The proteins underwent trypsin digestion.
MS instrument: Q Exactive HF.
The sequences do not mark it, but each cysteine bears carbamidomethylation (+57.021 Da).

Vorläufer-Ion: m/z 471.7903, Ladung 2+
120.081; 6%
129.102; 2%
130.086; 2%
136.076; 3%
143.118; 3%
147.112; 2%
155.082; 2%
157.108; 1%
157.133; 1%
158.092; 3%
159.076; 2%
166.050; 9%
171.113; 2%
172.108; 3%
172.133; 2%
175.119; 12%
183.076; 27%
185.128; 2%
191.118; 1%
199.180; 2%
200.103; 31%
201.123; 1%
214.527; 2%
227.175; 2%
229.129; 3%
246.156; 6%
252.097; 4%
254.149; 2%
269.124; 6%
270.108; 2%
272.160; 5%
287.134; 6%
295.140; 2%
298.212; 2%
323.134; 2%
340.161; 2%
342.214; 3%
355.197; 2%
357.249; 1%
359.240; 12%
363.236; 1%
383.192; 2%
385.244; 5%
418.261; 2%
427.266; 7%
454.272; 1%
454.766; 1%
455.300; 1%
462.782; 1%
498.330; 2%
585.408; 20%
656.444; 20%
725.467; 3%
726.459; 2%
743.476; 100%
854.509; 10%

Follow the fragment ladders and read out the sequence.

The precursor has m/z 471.7903 and charge 2+, which gives a neutral mass of 941.566 Da.

The y ions, taken from the C-terminus, build up from water plus a proton (19.018):
y1 175.119: +156.101 = R
y2 246.156: +71.037 = A
y3 359.240: +113.084 = L/I
y5 585.408: +226.168 = a gap consistent with L/I + L/I
y6 656.444: +71.036 = A
y7 743.476: +87.032 = S
Last y ion to MH+: 199.10 = a gap that could be A + Q

For the b series, read from the N-terminus and start from a proton (1.007):
b2 200.103: +199.096 = a gap that could be A + Q
b3 287.134: +87.031 = S

What the steps support is (199.096 Da)SA(226.168 Da)LAR; they leave the rest open. Read L as L or I.

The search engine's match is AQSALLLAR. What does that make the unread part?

AQ weighs 199.096, for the gap of 199.096.
LL weighs 226.168, for the gap of 226.168.
Its calculated mass is 941.566 Da, and the precursor gives 941.566.

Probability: 0.99
What each peak is: 175.119 (y1), 246.156 (y2), 359.240 (y3), 585.408 (y5), 656.444 (y6), 743.476 (y7), 200.103 (b2), 287.134 (b3), 157.108 (y1-H2O), 158.092 (y1-NH3), 229.129 (y2-NH3), 342.214 (y3-NH3), 455.300 (y4-NH3), 725.467 (y7-H2O), 363.236 (y7-H2O^2+), 854.509 (y8-NH3), 427.266 (y8-H2O^2+), 183.076 (b2-NH3), 269.124 (b3-H2O), 270.108 (b3-NH3), 340.161 (b4-H2O), 172.108 (a2), 462.782 (precursor-H2O^2+), 157.133 (internal AL-CO), 159.076 (internal SA), 185.128 (internal AL), 199.180 (internal LL-CO), 227.175 (internal LL), 254.149 (internal SAL-H2O), 272.160 (internal SAL), 298.212 (internal ALL), 385.244 (internal SALL)